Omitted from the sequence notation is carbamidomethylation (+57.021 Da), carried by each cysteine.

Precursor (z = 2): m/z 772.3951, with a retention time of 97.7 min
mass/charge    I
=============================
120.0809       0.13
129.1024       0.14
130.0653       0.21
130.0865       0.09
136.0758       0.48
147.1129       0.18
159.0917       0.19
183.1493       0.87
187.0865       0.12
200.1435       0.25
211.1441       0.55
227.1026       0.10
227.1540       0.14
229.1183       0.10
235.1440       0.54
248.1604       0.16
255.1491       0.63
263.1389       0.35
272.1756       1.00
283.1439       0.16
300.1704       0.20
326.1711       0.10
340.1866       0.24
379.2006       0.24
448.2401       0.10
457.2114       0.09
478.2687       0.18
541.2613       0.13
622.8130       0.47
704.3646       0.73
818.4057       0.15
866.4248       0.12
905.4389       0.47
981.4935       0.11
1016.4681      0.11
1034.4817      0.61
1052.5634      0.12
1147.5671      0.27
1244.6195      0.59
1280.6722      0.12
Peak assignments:
y1-H2O: 129.1024
y1-NH3: 130.0865
y1: 147.1129
imm(W): 159.0917
int(LP-CO): 183.1493
int(LP): 211.1441
int(PE): 227.1026
int(EV): 229.1183
y2: 248.1604
a2: 272.1756
b2: 300.1704
int(PEV): 326.1711
int(PLE): 340.1866
y3: 379.2006
int(PEVM): 457.2114
y4: 478.2687
int(PLESN): 541.2613
y11++: 622.8130
y6: 704.3646
y7: 818.4057
y8: 905.4389
y9-H2O: 1016.4681
y9: 1034.4817
y10: 1147.5671
y11: 1244.6195
Call: WLPLESNPEVMTK
Certainty: high
Monoisotopic mass: 1542.7752 Da
Error: +0.3 ppm
Share of listed intensity explained: 69%
Backbone bonds with an ion: 10 of 12
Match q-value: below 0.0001
Organism: Dicentrarchus labrax
Neutral mass: 1542.776 Da
Stretches of unproven order: W1-L2, P8-E9

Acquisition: organism=Dicentrarchus labrax. Enzyme: trypsin. Instrument = Q Exactive.